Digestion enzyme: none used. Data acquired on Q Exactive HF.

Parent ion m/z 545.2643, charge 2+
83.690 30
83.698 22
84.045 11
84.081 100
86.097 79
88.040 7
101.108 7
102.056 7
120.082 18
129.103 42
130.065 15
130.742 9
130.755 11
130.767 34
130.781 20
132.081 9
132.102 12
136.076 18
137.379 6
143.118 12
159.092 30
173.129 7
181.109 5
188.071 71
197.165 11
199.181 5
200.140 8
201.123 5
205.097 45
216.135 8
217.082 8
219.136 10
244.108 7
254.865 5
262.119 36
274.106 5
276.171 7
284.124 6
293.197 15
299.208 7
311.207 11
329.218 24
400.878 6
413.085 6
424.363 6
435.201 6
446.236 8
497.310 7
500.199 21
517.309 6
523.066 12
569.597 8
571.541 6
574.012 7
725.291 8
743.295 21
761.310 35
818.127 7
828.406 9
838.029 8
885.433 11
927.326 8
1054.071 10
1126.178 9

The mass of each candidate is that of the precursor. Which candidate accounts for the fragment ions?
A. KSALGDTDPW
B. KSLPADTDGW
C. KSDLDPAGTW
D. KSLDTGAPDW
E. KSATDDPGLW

Selected: B, KSLPADTDGW.

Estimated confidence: confident, 99%
Peak identities:
mz,ion
84.081,imm. K-NH3
86.097,imm. L/I
88.040,imm. D
101.108,a(1)
159.092,imm. W
205.097,y(1)
216.135,b(2)
244.108,y(2)-H2O
262.119,y(2)
274.106,internal-TDG
284.124,internal-PAD
311.207,b(3)-H2O
329.218,b(3)
497.310,b(5)
500.199,internal-PADTD
743.295,y(7)-H2O
761.310,y(7)
828.406,b(8)
885.433,b(9)